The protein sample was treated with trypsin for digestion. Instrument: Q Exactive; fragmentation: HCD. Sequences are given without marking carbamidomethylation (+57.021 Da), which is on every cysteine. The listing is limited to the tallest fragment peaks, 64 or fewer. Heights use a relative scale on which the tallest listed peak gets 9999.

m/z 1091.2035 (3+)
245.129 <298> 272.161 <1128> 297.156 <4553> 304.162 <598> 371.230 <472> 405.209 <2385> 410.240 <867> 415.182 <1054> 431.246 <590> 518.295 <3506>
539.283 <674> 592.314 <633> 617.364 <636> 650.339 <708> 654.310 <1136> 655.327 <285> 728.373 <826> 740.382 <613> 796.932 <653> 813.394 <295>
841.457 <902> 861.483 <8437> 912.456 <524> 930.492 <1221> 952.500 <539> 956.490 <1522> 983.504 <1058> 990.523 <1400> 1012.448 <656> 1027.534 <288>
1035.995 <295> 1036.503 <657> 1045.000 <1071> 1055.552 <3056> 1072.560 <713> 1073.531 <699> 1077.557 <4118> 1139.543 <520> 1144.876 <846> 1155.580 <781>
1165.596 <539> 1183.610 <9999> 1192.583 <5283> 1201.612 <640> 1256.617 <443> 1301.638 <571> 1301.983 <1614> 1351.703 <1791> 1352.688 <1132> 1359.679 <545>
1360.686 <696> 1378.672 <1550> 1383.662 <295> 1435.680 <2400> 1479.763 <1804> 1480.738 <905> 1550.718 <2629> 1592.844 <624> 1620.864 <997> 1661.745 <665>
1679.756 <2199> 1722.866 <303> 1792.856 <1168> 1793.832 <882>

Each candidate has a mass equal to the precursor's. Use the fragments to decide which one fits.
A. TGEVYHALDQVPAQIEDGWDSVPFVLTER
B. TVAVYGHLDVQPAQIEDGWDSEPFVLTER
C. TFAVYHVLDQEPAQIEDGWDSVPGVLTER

B, i.e. TVAVYGHLDVQPAQIEDGWDSEPFVLTER.

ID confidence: 0.99
Assignments: int. PF 245.129 | b3 272.161 | int. QPA 297.156 | y2 304.162 | b4 371.230 | y3 405.209 | int. PAQI 410.240 | int. IEDG 415.182 | y7 2+ 431.246 | y4 518.295 | y9 2+ 539.283 | b11 2+ 592.314 | y5 617.364 | int. PAQIED 654.310 | b7 728.373 | b14 2+ 740.382 | b15 2+ 796.932 | b8 841.457 | y7 861.483 | b9 956.490 | y8 990.523 | y18-H2O 2+ 1035.995 | y18-H2O 2+ iso1 1036.503 | y18 2+ 1045.000 | b10 1055.552 | y9 1077.557 | b11-H2O 1165.596 | b11 1183.610 | y10 1192.583 | b13 1351.703 | y11 1378.672 | y12 1435.680 | b14 1479.763 | y13 1550.718 | b15 1592.844 | y14-H2O 1661.745 | y14 1679.756 | y15 1792.856